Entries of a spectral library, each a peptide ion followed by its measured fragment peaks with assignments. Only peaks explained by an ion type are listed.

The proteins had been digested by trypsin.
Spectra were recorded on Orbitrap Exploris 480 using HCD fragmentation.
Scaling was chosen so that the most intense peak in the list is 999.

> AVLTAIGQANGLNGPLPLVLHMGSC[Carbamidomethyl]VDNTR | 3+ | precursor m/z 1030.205
110.071	154	immonium H
143.118	412	a2
171.113	548	b2
175.119	207	y1
197.128	215	int LT-H2O
215.139	210	int LT
268.166	356	int GPL
284.197	287	b3
286.176	148	int LTA
310.212	145	int PLV
343.198	194	int TAIG
367.234	462	b4-H2O
385.244	311	b4
390.209	568	y3
428.287	147	a5
438.271	999	b5-H2O
456.282	693	b5
551.355	139	b6-H2O
569.367	215	b6
799.892	476	y14^2
904.960	188	y16^2
908.388	674	y8
933.471	351	y17^2
990.492	427	y18^2
1039.428	575	y9
1075.546	307	y20^2
1132.568	342	y21^2
1168.085	362	y22^2
1176.487	821	y10
1223.602	157	y23-NH3^2
1252.115	325	y24-NH3^2
1260.626	676	y24^2
1289.571	625	y11
1317.166	239	y25^2
1388.639	264	y12
1598.776	551	y14
Reliability: high

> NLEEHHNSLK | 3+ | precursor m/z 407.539
110.071	526	immonium H
129.102	999	y1-H2O
130.086	378	y1-NH3
147.113	441	y1
200.139	383	a2
267.109	71	int EH
299.670	74	y5^2
347.230	67	y3
368.199	223	y6^2
423.715	140	y7-H2O^2
429.179	76	b7-NH3^2
432.719	82	y7^2
461.272	176	y4
488.236	358	y8-H2O^2
497.241	126	y8^2
598.331	279	y5
735.387	71	y6
Reliability: high

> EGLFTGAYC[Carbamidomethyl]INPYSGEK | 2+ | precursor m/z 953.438
120.081	584	immonium F
129.102	74	y1-H2O
136.076	147	immonium Y
147.113	94	y1
169.061	93	b2-H2O
187.071	353	b2
231.113	74	int FT-H2O
249.124	100	int FT
258.145	227	y2-H2O
300.156	321	b3
333.177	106	y3
419.229	77	int GLFT
420.208	216	y4
530.261	103	b5-H2O
534.218	72	int PYSGE
658.318	102	b7-H2O
680.325	999	y6
794.368	478	y7
907.452	249	y8
1067.483	392	y9
1230.546	427	y10
1301.579	149	y11
1358.604	473	y12
1459.652	286	y13
Reliability: high

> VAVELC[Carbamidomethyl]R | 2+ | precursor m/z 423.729
133.043	30	immonium C(cam)
143.118	695	a2
158.093	23	y1-NH3
171.113	552	b2
175.119	203	y1
201.124	90	int VE-CO
229.119	78	int VE
270.182	28	b3
274.123	27	int LC[Carbamidomethyl]
300.156	36	int AVE
318.124	143	y2-NH3
335.150	64	y2
338.676	25	y5^2
431.207	66	y3-NH3
448.234	447	y3
559.264	80	y4-H2O
577.276	826	y4
659.319	34	y5-NH3
676.344	999	y5
747.382	714	y6
Reliability: high